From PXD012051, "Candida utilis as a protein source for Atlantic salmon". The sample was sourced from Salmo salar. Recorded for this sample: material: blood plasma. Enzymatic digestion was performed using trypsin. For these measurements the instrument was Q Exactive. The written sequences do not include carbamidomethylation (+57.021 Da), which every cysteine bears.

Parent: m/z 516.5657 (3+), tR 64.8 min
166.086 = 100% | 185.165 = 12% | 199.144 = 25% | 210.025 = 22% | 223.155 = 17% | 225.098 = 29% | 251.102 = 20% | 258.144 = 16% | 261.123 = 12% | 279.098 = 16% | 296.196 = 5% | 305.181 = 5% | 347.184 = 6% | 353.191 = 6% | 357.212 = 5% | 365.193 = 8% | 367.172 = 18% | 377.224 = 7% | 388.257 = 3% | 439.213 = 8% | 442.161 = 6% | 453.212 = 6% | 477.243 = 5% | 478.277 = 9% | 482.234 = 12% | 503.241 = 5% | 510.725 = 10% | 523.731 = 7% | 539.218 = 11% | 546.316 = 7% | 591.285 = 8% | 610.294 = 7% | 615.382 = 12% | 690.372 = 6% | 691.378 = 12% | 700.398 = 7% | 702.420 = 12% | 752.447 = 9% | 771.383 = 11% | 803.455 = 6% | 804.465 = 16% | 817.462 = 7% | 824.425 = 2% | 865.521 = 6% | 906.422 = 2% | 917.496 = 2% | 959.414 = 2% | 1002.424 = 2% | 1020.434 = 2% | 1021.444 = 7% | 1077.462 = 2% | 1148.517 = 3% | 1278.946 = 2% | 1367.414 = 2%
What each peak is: {"166.086": "y1", "225.098": "b2", "353.191": "b3", "482.234": "b4", "453.212": "b7^2+", "1020.434": "b8", "510.725": "b8^2+", "1002.424": "b8-H2O", "442.161": "int YYD"}
Top candidate: SHKEPYYDYAGAF (prob. 99%)
Matched intensity: 31% | Bonds covered: 6 of 12 | Precursor neutral mass: 1546.675 Da | Stretches of unproven order: S1-H2, P5-Y7, Y9-A12